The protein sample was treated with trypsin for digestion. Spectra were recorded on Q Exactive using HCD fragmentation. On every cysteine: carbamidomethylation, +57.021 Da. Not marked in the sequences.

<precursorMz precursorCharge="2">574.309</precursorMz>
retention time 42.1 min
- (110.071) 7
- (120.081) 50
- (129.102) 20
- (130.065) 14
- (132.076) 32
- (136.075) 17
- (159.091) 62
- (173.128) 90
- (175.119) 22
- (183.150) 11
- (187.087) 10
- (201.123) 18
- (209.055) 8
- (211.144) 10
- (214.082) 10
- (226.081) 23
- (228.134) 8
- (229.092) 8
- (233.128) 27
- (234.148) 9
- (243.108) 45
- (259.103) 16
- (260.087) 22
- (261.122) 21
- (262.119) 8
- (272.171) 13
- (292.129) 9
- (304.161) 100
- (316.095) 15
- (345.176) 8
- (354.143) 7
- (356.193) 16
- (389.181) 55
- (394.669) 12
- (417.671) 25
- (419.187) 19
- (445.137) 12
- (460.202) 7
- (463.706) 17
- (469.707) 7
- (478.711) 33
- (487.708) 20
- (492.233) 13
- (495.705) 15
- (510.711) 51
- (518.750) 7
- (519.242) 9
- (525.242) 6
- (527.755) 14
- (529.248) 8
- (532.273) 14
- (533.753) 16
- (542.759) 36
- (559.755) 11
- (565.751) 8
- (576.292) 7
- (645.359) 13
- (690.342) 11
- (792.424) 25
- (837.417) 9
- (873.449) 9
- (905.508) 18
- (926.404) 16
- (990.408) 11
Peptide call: NQIFLIN[+0.9840]ER
Conf.: confident, 99%
Molecular formula: C51H82N14O16
Calculated mass: 1146.6033 Da
Explained intensity: 27%
Backbone bonds with an ion: 7 of 8
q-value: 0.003
Precursor neutral mass: 1146.603 Da
Stretches of unproven order: N1-Q2
Peak assignments: y1 at 175.119, y2 at 304.161, y3 at 419.187, y4 at 532.273, y5 at 645.359, y6 at 792.424, y7 at 905.508, b2 at 243.108, b3 at 356.193, b2-NH3 at 226.081, F immonium at 120.081